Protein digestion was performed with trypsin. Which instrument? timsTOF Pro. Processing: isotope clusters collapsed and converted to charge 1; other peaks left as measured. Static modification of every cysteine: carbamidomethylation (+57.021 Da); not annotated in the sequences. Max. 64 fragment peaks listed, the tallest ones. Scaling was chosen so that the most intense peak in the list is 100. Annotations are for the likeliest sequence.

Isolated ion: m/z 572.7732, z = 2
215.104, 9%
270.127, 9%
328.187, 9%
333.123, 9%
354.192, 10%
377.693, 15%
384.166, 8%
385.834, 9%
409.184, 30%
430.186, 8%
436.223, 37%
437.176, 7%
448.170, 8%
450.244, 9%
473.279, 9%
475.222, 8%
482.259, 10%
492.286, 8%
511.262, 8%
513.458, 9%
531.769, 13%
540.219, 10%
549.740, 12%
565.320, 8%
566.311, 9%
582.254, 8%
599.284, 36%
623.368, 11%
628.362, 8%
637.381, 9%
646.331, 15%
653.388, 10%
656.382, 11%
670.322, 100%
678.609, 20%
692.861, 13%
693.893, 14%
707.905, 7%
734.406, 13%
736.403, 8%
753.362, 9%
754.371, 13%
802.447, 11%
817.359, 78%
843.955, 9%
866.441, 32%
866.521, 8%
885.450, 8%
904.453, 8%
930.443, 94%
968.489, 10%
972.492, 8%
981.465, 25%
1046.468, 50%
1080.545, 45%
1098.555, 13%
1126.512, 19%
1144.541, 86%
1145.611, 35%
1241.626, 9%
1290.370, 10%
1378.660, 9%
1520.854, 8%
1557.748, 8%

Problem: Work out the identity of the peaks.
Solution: 436.223 (y4) | 599.284 (y5) | 670.322 (y6) | 817.359 (y7) | 409.184 (y7++) | 930.443 (y8) | 215.104 (b2) | 328.187 (b3) | 475.222 (b4) | 582.254 (y5-NH3) | 753.362 (y7-CH4SO) | 866.441 (y8-CH4SO) | 981.465 (y9-CH4SO) | 482.259 (b5-CH4SO) | 1144.541 (precursor)

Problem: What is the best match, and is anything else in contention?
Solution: {"VDLM(ox)AYMASK": "99%"}